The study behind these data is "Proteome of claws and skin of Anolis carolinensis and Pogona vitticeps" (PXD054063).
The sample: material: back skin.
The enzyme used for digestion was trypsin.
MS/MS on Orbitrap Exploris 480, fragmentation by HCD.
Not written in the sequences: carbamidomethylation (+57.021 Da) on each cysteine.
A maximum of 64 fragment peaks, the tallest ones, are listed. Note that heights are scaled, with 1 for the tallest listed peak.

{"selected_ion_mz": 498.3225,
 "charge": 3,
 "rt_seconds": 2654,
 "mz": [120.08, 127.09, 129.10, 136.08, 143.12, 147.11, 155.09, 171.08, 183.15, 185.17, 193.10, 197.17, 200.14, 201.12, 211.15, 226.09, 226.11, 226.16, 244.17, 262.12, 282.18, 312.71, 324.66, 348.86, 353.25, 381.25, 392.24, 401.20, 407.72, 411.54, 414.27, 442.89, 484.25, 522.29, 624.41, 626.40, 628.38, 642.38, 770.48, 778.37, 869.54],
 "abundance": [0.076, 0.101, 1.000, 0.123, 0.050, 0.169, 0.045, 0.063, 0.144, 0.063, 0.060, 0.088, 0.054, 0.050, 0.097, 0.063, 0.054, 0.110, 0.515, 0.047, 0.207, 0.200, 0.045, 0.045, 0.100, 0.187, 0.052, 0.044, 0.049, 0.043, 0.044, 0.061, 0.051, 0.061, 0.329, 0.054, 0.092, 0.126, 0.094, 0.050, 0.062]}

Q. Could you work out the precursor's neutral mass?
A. (m/z − 1.00728) × 3 = 1491.946 Da.

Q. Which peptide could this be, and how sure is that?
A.
1) KIVTEAKVPLAVPK [99%]

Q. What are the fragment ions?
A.
ion	m/z
y(1)-H2O	129.10
y(2)	244.17
y(6)	624.41
internal-PLA	282.18
y(6)++	312.71
internal-VPLA	381.25
y(1)	147.11
b(6)	642.38
y(2)-H2O	226.16
b(7)	770.48
b(8)	869.54
y(12)++	626.40
y(4)	414.27

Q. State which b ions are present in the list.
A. b6, b7 and b8.